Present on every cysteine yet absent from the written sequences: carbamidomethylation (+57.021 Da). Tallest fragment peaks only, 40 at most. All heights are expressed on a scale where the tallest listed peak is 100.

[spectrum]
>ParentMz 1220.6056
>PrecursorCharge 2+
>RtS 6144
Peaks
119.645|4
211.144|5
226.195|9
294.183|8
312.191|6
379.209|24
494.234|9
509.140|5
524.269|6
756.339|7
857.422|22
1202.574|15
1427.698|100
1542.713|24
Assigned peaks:
379.209 → y3
494.234 → y4
756.339 → y6
1202.574 → y10
1427.698 → y12
1542.713 → y13
211.144 → internal PL
294.183 → internal PLT-18
312.191 → internal PLT
Putative peptide: GVPLTTESLDPQGLYLFDDGFR [0.90]
PTMs: none | Precursor mass error: +0.3 ppm | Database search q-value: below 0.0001 | Precursor neutral mass: 2439.197 Da

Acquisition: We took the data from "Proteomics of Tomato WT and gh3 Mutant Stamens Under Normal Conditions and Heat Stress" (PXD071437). This sample is of Solanum lycopersicum origin. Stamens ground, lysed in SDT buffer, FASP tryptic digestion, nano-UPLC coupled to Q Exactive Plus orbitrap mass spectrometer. Sample conditions: strain: Micro-Tom; material: stamens from 10 mm floral buds. Enzyme used for proteolysis: trypsin.